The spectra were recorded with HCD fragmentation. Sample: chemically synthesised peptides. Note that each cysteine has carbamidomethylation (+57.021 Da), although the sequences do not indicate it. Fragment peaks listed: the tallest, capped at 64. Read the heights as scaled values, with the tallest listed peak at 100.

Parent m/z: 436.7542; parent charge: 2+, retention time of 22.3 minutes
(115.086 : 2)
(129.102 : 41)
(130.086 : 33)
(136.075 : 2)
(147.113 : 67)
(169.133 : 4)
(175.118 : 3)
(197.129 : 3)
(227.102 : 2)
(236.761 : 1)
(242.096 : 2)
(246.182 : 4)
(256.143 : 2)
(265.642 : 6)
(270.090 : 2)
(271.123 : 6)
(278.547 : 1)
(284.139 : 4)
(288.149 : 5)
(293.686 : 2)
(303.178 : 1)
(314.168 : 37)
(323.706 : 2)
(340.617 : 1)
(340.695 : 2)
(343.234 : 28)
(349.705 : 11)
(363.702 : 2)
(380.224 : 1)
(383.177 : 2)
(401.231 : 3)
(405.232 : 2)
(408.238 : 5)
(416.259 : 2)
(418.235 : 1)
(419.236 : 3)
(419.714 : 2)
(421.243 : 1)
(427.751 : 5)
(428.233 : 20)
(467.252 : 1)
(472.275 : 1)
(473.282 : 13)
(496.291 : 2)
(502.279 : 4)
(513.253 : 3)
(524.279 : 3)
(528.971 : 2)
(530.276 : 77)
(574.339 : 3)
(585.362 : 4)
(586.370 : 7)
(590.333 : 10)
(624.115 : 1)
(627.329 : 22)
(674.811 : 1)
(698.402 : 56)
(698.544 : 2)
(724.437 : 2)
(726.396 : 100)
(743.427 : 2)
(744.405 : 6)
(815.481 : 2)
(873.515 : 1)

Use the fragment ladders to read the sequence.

The precursor sits at m/z 436.7542 with charge 2+, so the neutral mass is 871.494 Da.

y ladder (C-terminus first), start = water + proton (19.018):
y1 147.113: +128.095 = K
y2 246.182: +99.069 = V
y3 343.234: +97.052 = P
y4 472.275: +129.041 = E
y5 585.362: +113.087 = L/I
MH+ exceeds the last y ion by 287.14, corresponding to a gap, perhaps M + R, or T + W

b series from the N-terminal end, starting value H+ (1.007):
b2 288.149: +287.142 = a gap, perhaps M + R, or T + W
b3 401.231: +113.082 = L/I
b4 530.276: +129.045 = E
b5 627.329: +97.053 = P
b6 726.396: +99.067 = V
The gap from the last b ion to the whole peptide (MH+, less water) is 128.09, which corresponds to K

These steps get as far as {287.142}LEPVK, leaving the gaps open. Leu and Ile weigh the same, so both are written L.

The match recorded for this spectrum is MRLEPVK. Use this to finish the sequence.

MR weighs 287.142, for the gap of 287.142.
Calculated mass 871.495 Da; observed 871.494 Da.

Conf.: 98%
Ions assigned: b6 (726.396), b4 (530.276), y1 (147.113), a6 (698.402), y1-H2O (129.102), b5++ (314.168), y1-NH3 (130.086), y3 (343.234), b5 (627.329), b4++ (265.642), b2-NH3 (271.123), parent-H2O++ (427.751), b2 (288.149), y2 (246.182), y5 (585.362), a4 (502.279), internal-PV-CO (169.133), internal-PV (197.129), b3 (401.231), b4-NH3 (513.253), b6++ (363.702), internal-RLEP (496.291), internal-EP (227.102), y6-NH3 (724.437), y4 (472.275)